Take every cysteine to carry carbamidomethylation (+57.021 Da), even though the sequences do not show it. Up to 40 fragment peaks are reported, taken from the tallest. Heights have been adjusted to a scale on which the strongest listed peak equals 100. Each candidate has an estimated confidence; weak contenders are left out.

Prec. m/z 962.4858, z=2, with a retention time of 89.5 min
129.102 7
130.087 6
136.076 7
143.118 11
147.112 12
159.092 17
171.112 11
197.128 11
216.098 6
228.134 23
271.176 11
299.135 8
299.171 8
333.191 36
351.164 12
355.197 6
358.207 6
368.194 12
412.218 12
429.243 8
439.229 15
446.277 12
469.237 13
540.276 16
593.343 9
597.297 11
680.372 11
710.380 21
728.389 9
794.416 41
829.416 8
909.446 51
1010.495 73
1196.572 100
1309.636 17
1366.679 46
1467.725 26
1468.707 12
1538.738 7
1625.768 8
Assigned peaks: 147.11 = y_1+, 333.19 = y_2+, 446.28 = y_3+, 593.34 = y_4+, 680.37 = y_5+, 794.42 = y_6+, 909.45 = y_7+, 1010.50 = y_8+, 1196.57 = y_9+, 1366.68 = y_11+, 1467.73 = y_12+, 171.11 = b_2+, 228.13 = b_3+, 299.17 = b_4+, 728.39 = b_9+, 129.10 = y_1-H2O+, 130.09 = y_1-NH3+, 429.24 = y_3-NH3+, 368.19 = b_5-H2O+, 439.23 = b_6-H2O+, 540.28 = b_7-H2O+, 597.30 = b_8-H2O+, 710.38 = b_9-H2O+, 143.12 = a_2+, 271.18 = a_4+, 216.10 = int(GAS), 159.09 = imm(W)
Top candidate: GLGASATGLWTN[+0.9840]NSFLWK
Conf.: very likely
Not ruled out: GLGASATGLWTNN[+0.9840]SFLWK - long shot
Positional isomers that this scan does not fully resolve.
Explained intensity: 83% | Bond coverage: 14 of 17 | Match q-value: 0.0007 | Stretches of unproven order: G1-L2, S5-A6, G8-L9

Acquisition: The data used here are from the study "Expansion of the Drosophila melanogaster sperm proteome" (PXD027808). This one is from Drosophila melanogaster. The protein sample was treated with trypsin for digestion. Acquisition instrument: Q Exactive.